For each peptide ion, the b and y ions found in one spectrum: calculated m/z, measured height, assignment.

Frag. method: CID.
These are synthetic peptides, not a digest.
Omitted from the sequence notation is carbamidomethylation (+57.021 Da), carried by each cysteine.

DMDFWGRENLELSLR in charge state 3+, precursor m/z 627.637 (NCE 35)
175.1190  1 "y1+"
188.1212  1 "y3++"
244.6632  9 "y4++"
247.0747  94 "b2+"
288.2030  26 "y2+"
309.1845  9 "y5++"
362.1017  197 "b3+"
365.7265  18 "y6++"
375.2350  201 "y3+"
422.7480  20 "y7++"
454.6896  28 "b7++"
487.2693  19 "y8++"
488.3191  479 "y4+"
509.1701  141 "b4+"
519.2109  43 "b8++"
565.3198  79 "y9++"
576.2324  125 "b9++"
593.8306  728 "y10++"
617.3617  509 "y5+"
632.7744  24 "b10++"
686.8702  812 "y11++"
695.2494  158 "b5+"
730.4457  94 "y6+"
752.2708  75 "b6+"
753.8377  140 "b12++"
760.4044  378 "y12++"
797.3538  41 "b13++"
817.9179  1000 "y13++"
844.4887  33 "y7+"
853.8958  6 "b14++"
883.4382  12 "y14++"
908.3719  21 "b7+"
973.5313  16 "y8+"
1037.4146  18 "b8+"
1151.4575  43 "b9+"
1264.5415  13 "b10+"
1393.5841  4 "b11+"

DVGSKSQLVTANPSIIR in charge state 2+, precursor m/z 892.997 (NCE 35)
272.1241  6 "b3+"
288.2030  27 "y2+"
359.1561  48 "b4+"
401.2871  15 "y3+"
408.2165  3 "b8++"
436.2534  2 "y8++"
487.2511  44 "b5+"
488.3191  37 "y4+"
508.2746  7 "b10++"
542.3297  2 "y10++"
574.2831  81 "b6+"
585.3719  503 "y5+"
600.8146  16 "b12++"
606.3589  6 "y11++"
649.8750  20 "y12++"
692.8570  7 "b14++"
699.4148  434 "y6+"
702.3417  90 "b7+"
749.3990  11 "b15++"
757.4385  106 "y14++"
770.4519  304 "y7+"
785.9492  386 "y15++"
815.4258  204 "b8+"
871.4996  1000 "y8+"
914.4942  224 "b9+"
970.5680  652 "y9+"
1015.5419  80 "b10+"
1083.6521  373 "y10+"
1086.5790  197 "b11+"
1200.6219  234 "b12+"
1211.7107  243 "y11+"
1297.6747  7 "b13+"
1298.7427  593 "y12+"
1384.7067  11 "b14+"
1426.8376  27 "y13+"
1497.7908  32 "b15+"
1513.8696  4 "y14+"
1570.8911  8 "y15+"
1610.8748  68 "b16+"

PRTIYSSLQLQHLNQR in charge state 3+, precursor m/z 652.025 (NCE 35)
209.1139  8 "y3++"
254.1611  66 "b2+"
303.1775  67 "y2+"
316.1818  43 "b5++"
334.1854  203 "y5++"
355.2088  37 "b3+"
398.2146  25 "y6++"
403.2138  51 "b7++"
417.2205  428 "y3+"
454.7567  173 "y7++"
459.7558  28 "b8++"
468.2929  133 "b4+"
523.7851  305 "b9++"
530.3045  648 "y4+"
575.3280  81 "y9++"
580.3271  196 "b10++"
618.8440  95 "y10++"
631.3562  241 "b5+"
662.3600  40 "y11++"
667.3634  1000 "y5+"
718.3882  120 "b6+"
743.8917  56 "y12++"
769.4279  228 "b13++"
795.4220  670 "y6+"
800.4337  34 "y13++"
805.4203  275 "b7+"
826.4493  245 "b14++"
850.9576  247 "y14++"
890.4786  298 "b15++"
908.5061  436 "y7+"
918.5043  337 "b8+"
1036.5647  117 "y8+"
1046.5629  338 "b9+"
1149.6487  8 "y9+"
1159.6470  128 "b10+"
1236.6808  2 "y10+"
1287.7056  193 "b11+"
1323.7128  5 "y11+"
1424.7645  1 "b12+"

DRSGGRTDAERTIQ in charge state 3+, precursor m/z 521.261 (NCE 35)
147.0764  3 "y1+"
180.0873  1 "b3++"
237.1088  14 "b5++"
260.1605  14 "y2+"
272.1353  55 "b2+"
315.1593  112 "b6++"
359.1674  18 "b3+"
359.1981  18 "y6++"
361.2082  6 "y3+"
365.6832  405 "b7++"
416.1888  25 "b4+"
423.1967  1000 "b8++"
458.7152  75 "b9++"
467.2354  49 "y8++"
473.2103  366 "b5+"
517.3093  15 "y4+"
523.2365  3 "b10++"
545.2860  6 "y9++"
573.7968  22 "y10++"
601.2870  25 "b11++"
602.3074  149 "y11++"
629.3114  53 "b6+"
645.8235  738 "y12++"
646.3519  738 "y5+"
651.8109  12 "b12++"
708.3529  37 "b13++"
717.3890  672 "y6+"
730.3591  4 "b7+"
832.4159  48 "y7+"
845.3860  3 "b8+"
916.4232  14 "b9+"
933.4636  45 "y8+"
1045.4657  1 "b10+"
1201.5669  1 "b11+"

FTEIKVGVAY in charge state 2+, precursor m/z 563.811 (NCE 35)
182.0812  269 "y1+"
249.1234  352 "b2+"
253.1183  272 "y2+"
318.6894  1 "y6++"
352.1867  26 "y3+"
359.7103  1 "b6++"
375.2314  1 "y7++"
378.1660  153 "b3+"
388.2211  3 "b7++"
409.2082  47 "y4+"
437.7553  8 "b8++"
439.7527  27 "y8++"
473.2738  430 "b9++"
490.2766  145 "y9++"
491.2500  290 "b4+"
508.2766  127 "y5+"
619.3450  57 "b5+"
636.3715  444 "y6+"
718.4134  79 "b6+"
749.4556  408 "y7+"
775.4349  52 "b7+"
874.5033  424 "b8+"
878.4982  1000 "y8+"
945.5404  452 "b9+"
979.5459  77 "y9+"